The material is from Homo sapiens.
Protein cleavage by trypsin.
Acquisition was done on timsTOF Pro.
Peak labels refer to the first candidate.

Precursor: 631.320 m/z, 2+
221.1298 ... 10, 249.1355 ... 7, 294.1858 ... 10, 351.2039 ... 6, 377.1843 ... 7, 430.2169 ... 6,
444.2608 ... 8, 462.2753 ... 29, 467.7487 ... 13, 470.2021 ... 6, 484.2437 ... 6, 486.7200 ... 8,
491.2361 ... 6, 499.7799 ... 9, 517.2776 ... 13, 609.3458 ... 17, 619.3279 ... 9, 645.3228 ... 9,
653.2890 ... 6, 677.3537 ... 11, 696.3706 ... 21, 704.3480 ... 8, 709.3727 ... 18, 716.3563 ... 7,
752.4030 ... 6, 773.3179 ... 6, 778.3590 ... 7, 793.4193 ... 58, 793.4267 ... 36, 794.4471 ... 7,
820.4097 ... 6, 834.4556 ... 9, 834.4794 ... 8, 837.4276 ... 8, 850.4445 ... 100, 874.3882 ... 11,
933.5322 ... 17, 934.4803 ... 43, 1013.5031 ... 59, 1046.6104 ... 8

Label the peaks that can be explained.
221.13 [a2], 294.19 [y2], 444.26 [y4-H2O], 462.28 [y4], 609.35 [y5], 653.29 [b6], 696.37 [y6], 793.43 [y7], 850.44 [y8], 1013.50 [y9]

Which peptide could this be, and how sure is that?
FTYGPSFPAFK
P(correct): 0.99

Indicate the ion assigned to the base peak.
The signal at m/z 850.4445 corresponds to y8, namely the last 8 residues (GPSFPAFK), charge 1+.